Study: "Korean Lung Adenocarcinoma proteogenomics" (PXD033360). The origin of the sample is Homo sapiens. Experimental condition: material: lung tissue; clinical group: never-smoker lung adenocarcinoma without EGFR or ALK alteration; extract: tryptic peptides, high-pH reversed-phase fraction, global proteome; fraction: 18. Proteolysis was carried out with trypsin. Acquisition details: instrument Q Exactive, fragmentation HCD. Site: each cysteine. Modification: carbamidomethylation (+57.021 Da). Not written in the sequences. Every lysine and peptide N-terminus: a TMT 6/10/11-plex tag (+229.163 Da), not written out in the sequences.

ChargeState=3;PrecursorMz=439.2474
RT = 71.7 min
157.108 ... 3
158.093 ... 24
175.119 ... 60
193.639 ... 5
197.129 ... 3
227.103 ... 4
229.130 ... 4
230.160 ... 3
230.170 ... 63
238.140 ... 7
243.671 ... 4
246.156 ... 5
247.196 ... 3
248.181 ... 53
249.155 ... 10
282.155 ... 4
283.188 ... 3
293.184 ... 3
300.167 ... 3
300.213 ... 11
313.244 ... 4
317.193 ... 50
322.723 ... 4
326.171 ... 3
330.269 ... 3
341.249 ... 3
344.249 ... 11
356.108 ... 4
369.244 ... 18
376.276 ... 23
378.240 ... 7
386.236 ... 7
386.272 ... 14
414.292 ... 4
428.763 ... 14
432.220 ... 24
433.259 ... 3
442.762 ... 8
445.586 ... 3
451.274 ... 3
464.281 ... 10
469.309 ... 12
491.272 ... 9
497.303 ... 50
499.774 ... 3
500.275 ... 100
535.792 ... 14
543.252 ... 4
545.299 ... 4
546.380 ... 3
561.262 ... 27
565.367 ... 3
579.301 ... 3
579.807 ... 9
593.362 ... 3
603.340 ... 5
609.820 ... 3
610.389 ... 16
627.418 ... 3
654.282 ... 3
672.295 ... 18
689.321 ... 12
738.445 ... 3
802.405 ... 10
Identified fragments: y1 +R (175.119), y2 +A (246.156), y3 +A (317.193), y4 +D (432.220), y5 +E (561.262), y6 +Q (689.321), y7 +L (802.405), b1 +R (386.272), b1(2+) (193.639), b3 +QL (627.418), b4(2+) +Q (378.240), b5(2+) +E (442.762), b6(2+) +D (500.275), b7(2+) +A (535.792), y1-H2O (157.108), y1-NH3 (158.093), y2-NH3 (229.130), y3-NH3 (300.167), y5-H2O (543.252), y6-NH3 (672.295), b2-NH3 (497.303), b2-NH3(2+) (249.155), b3-NH3 (610.389), b4-NH3 (738.445), b6-H2O(2+) (491.272), cleaved tag (230.170)
Sequence: RQLQEDAAR
Match confidence: secure
Competing matches: none
Modifications: only the fixed ones | Formula: C51[13C]4H95N18[15N]O18 | Theoretical neutral mass: 1314.7207 Da | Mass error: -0.3 ppm | Share of listed intensity explained: 68% | Bonds covered: 8 of 8 | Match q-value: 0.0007 | Taxon: Homo sapiens | Neutral mass: 1314.720 Da